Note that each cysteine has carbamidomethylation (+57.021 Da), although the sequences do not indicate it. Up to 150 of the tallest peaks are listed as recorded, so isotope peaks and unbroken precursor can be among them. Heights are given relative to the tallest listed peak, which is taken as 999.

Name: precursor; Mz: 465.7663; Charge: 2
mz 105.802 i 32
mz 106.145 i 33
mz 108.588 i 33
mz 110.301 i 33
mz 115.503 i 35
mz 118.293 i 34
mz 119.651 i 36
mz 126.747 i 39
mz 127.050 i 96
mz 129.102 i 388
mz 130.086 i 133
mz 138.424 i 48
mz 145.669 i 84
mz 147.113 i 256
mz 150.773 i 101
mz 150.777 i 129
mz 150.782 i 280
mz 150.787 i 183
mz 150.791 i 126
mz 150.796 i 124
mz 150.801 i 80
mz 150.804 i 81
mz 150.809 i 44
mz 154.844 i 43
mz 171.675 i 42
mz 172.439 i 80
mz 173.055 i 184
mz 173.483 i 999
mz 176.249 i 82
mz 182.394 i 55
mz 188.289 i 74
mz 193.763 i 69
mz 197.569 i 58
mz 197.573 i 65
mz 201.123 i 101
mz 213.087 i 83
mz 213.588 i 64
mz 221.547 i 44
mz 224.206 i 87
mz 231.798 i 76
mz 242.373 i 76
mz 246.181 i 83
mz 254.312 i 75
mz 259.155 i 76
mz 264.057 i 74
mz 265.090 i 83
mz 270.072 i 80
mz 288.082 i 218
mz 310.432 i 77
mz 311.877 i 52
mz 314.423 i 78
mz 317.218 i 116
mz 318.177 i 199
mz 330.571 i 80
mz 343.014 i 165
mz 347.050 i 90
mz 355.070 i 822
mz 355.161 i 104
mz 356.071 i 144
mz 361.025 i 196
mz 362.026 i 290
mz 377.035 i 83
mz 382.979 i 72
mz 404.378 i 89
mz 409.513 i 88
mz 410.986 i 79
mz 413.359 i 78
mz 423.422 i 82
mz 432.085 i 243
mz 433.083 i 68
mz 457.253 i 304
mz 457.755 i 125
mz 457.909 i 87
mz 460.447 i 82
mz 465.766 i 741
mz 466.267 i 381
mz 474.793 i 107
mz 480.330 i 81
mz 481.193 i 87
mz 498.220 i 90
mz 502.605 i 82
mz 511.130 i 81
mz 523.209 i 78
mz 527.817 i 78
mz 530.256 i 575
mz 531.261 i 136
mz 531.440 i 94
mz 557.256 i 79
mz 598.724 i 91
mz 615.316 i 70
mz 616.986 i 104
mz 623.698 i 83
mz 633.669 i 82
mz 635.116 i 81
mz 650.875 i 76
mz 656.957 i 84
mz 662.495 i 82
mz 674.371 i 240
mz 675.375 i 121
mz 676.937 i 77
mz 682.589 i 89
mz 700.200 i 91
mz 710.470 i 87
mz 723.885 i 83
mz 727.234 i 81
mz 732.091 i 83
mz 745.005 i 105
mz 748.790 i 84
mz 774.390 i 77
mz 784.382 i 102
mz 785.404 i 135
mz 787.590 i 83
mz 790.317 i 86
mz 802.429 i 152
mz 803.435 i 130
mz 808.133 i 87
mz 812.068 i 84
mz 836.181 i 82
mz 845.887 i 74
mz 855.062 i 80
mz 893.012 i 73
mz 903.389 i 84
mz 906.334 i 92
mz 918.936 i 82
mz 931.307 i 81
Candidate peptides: {"KQLEDAVK": "90%"}
Modifications: none; Formula: C40H71N11O14; Calculated mass: 929.5182 Da; Precursor mass error: -0.2 ppm; Bond coverage: 5 of 7; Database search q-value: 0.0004; Protein match: Uncharacterized protein (CHLRE_17g722350v5, A8J6H1); Position in protein: 209-216; Measured neutral mass: 929.518 Da; Order taken from the database: L3-D5
Interpreted peaks: y1-H2O = 129.102, y1-NH3 = 130.086, y1 = 147.113, y2 = 246.181, y3 = 317.218, parent-NH3++ = 457.253, parent-NH3++ isotope = 457.755, parent++ = 465.766, parent++ isotope = 466.267, y6 = 674.371, y6 isotope = 675.375, y7-NH3 = 785.404, y7 = 802.429, y7 isotope = 803.435
Another precursor seems to contribute: GDDIPDGNK (2+), giving b2 = 173.055, b3 = 288.082, y3 = 318.177, b5 = 498.220, y5 = 530.256

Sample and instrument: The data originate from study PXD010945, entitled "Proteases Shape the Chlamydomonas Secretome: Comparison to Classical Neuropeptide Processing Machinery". The origin of the sample is Chlamydomonas reinhardtii. Sample details: material: soluble secretome of mating gametes; extract: SDS-PAGE gel slice, tryptic digest. The digestion used trypsin. Recorded with HCD fragmentation (instrument: Orbitrap Fusion).